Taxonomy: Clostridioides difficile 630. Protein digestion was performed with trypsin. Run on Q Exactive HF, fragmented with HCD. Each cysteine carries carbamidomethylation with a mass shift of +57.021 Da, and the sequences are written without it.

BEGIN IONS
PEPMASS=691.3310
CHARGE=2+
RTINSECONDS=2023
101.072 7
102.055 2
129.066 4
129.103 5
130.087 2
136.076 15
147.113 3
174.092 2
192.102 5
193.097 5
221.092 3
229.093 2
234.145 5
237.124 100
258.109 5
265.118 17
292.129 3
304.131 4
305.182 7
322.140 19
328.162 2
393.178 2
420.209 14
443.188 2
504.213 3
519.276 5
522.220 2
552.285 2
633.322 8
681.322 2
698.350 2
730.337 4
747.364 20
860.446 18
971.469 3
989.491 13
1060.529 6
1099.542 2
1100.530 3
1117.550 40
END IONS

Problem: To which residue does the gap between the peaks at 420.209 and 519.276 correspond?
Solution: The gap comes to 99.067. The residue that fits is valine (V), residue mass 99.068.

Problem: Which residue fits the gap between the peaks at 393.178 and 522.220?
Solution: Taking the difference yields 129.042, in agreement with glutamate (E), residue mass 129.043.

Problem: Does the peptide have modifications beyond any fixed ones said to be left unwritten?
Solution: No, none to report.

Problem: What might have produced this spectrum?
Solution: TYGAEINNVDASK (firm, 99%)

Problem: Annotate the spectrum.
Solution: 101.072 = int. GA-CO, 102.055 = E immonium, 129.066 = int. GA, 129.103 = y1-H2O, 130.087 = y1-NH3, 136.076 = Y immonium, 147.113 = y1, 193.097 = int. YG-CO, 221.092 = int. YG, 229.093 = int. NN, 234.145 = y2, 237.124 = a2, 258.109 = int. GAE, 265.118 = b2, 292.129 = int. YGA, 304.131 = b3-H2O, 305.182 = y3, 322.140 = b3, 328.162 = int. NNV, 393.178 = b4, 420.209 = y4, 443.188 = int. NNVD, 504.213 = b5-H2O, 519.276 = y5, 522.220 = b5, 633.322 = y6, 730.337 = y7-NH3, 747.364 = y7, 860.446 = y8, 989.491 = y9, 1060.529 = y10, 1099.542 = y11-H2O, 1100.530 = y11-NH3, 1117.550 = y11

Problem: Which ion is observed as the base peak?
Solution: It is a2 at m/z 237.124: the first 2 residues (TY), charge 1+, minus CO.

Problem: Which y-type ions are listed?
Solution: y1, y2, y3, y4, y5, y6, y7, y8, y9, y10 and y11.

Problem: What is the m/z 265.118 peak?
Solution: m/z 265.118 is b2: the first 2 residues (TY), charge 1+.